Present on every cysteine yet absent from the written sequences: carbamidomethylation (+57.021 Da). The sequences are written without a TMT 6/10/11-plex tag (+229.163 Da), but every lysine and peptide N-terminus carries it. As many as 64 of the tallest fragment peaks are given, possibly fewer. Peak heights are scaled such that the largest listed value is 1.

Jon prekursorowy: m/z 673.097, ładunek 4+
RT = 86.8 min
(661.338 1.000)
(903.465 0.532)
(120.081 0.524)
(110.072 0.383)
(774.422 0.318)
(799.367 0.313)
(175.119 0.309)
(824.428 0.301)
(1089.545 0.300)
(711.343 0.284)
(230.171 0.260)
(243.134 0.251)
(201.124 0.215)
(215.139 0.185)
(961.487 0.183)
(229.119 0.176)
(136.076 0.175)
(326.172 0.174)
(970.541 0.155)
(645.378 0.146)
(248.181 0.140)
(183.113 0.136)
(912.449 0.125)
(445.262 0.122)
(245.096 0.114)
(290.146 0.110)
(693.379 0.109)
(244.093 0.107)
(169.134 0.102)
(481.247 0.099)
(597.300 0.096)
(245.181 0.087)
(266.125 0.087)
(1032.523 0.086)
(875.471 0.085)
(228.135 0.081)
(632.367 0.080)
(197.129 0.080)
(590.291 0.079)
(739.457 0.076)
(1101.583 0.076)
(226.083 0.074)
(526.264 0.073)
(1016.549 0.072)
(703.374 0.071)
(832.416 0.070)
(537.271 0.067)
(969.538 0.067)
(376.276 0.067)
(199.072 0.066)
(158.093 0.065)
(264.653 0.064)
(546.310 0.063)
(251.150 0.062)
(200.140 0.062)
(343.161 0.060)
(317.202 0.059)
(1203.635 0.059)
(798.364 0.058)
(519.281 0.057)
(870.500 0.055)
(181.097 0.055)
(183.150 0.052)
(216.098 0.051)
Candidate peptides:
1. SQTDLELEVENLGAHLNAYTSR, 0.99
Matched intensity: 66% | Backbone bonds with an ion: 15 of 21 | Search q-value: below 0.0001 | Protein: Mitochondrial-processing peptidase subunit beta (UQCR-C1, Q9VFF0) | Position in protein: 98-119 | Organism: Drosophila melanogaster | Precursor neutral mass: 2688.359 Da
Labelled peaks: imm H at 110.072 | imm Y at 136.076 | y1-NH3 at 158.093 | y1 at 175.119 | int NL-CO at 200.140 | int DL-CO at 201.124 | int LE-CO at 215.139 | int EN-CO at 216.098 | int EN-H2O at 226.083 | int NL at 228.135 | int DL at 229.119 | whole tag at 230.171 | int LE at 243.134 | int EN at 244.093 | int HL at 251.150 | int GAH at 266.125 | y5-H2O²⁺ at 290.146 | b1 at 317.202 | int VEN at 343.161 | b2 at 445.262 | y8²⁺ at 481.247 | y4 at 526.264 | b3 at 546.310 | y5 at 597.300 | b4 at 661.338 | y6 at 711.343 | b5 at 774.422 | y7 at 824.428 | a6 at 875.471 | b6 at 903.465 | y8 at 961.487 | b7 at 1016.549 | y9 at 1032.523 | y10 at 1089.545

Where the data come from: Organism: Drosophila melanogaster. Experimental condition: extract: iPOND streptavidin pull-down of EdU-labelled nascent chromatin; multiplexed conditions: EdU pulse and thymidine chase replicates. For digestion, trypsin was used. The data were collected using HCD fragmentation.